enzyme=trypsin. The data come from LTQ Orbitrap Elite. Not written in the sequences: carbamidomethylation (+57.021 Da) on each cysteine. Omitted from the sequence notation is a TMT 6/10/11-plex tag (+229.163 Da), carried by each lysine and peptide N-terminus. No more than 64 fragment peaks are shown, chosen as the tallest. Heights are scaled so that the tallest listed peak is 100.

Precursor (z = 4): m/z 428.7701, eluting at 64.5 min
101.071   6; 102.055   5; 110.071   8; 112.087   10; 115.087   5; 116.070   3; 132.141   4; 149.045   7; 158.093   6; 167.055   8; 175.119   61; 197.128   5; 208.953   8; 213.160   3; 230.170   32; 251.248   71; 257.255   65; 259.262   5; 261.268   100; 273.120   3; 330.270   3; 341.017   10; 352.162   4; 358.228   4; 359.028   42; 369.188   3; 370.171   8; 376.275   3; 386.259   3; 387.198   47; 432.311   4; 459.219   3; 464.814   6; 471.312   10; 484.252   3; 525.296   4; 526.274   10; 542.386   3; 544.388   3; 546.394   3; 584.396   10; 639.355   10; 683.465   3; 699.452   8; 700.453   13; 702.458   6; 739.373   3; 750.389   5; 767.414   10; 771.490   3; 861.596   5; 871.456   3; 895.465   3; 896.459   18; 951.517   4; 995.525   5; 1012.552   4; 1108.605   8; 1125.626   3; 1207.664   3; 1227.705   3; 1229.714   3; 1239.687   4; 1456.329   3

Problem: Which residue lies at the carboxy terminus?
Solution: Arginine (R)

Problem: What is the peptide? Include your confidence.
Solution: KIVEQIRPDR
Confidence: confident, 99%

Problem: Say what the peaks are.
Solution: 175.12 is y1 | 387.20 is y3 | 1012.55 is y8 | 1125.63 is y9 | 464.81 is b4++ | 158.09 is y1-NH3 | 273.12 is y2-NH3 | 369.19 is y3-H2O | 370.17 is y3-NH3 | 526.27 is y4-NH3 | 639.36 is y5-NH3 | 767.41 is y6-NH3 | 895.47 is y7-H2O | 896.46 is y7-NH3 | 995.53 is y8-NH3 | 1108.61 is y9-NH3 | 101.07 is imm(Q) | 102.06 is imm(E) | 112.09 is imm(R-NH3) | 230.17 is cleaved tag

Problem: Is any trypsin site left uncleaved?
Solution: 1 altogether: after K1.

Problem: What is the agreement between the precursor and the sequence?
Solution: We calculate m/z 428.7700, so the error is +0.2 ppm.

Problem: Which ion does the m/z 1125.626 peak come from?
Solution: The peak at m/z 1125.626 belongs to y9, i.e. the last 9 residues (IVEQIRPDR), charge 1+.